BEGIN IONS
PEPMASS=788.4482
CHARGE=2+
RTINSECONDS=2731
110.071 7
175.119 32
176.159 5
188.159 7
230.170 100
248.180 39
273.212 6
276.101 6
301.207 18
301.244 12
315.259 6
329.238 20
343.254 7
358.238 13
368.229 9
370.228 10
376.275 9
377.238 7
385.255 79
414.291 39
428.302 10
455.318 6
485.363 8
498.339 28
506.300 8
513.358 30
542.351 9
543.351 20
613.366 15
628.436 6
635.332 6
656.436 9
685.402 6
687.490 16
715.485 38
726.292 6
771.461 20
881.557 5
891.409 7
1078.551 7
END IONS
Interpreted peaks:
175.119,y1 +R
385.255,y3 +PL
498.339,y4 +L
613.366,y5 +D
715.485,b2 +[TMT6plex]-QK[TMT6plex]
1078.551,b5 +PC[Trioxidation]D
368.229,y3-17
687.490,a2
230.170,intact tag
Best match: [TMT6plex]-QK[TMT6plex]PC[Trioxidation]DLPLR (strong, 85%)
Mods: a TMT 6/10/11-plex tag on the N-terminus, a TMT 6/10/11-plex tag on K2 and trioxidation on C4
Precursor mass error: -2.4 ppm
Residues whose order the peaks leave open: Q1-K2, P3-C4, P7-L8

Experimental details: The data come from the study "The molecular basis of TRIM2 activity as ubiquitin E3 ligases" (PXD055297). Organisms in this study: Homo sapiens and Mus musculus. Experimental condition: method: TMT isobaric labelling, high pH reversed-phase fractionation, nanoLC-MS/MS DDA; fraction: fraction 11. Digestion enzyme: trypsin. Fragmented using HCD.